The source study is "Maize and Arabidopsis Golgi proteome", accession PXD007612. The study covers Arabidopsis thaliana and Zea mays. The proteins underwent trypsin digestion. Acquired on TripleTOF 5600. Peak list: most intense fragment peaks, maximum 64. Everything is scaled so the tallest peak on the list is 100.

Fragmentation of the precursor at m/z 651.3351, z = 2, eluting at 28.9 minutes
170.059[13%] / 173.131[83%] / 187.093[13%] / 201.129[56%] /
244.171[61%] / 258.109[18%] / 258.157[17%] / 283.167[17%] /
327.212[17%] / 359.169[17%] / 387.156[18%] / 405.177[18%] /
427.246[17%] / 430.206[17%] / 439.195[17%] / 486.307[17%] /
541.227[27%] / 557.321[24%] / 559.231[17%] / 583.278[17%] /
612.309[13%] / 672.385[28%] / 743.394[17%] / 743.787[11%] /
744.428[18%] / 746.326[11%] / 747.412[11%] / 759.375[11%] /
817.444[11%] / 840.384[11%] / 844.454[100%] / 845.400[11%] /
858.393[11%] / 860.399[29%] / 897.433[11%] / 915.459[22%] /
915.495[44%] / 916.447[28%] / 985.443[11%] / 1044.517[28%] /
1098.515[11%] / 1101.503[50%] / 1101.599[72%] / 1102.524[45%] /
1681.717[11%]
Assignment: SLGEATADAELPK (confident)
Modified residues: none
Molecular formula: C55H92N14O22
Calculated monoisotopic mass: 1300.6511 Da
Explained intensity: 56%
Backbone bonds with an ion: 9 of 12
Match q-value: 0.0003
Residues the ladder does not order: S1-L2, E10-L11, P12-K13
Assignments:
- a2, 173.131
- b2, 201.129
- y2, 244.171
- int(GEA), 258.109
- b3, 258.157
- int(ADAE), 387.156
- y4, 486.307
- y5, 557.321
- b7-H2O, 612.309
- y6, 672.385
- y7, 743.394
- y8, 844.454
- y9-H2O, 897.433
- y9, 915.495
- y10, 1044.517
- y11, 1101.503
- y11 isotope, 1102.524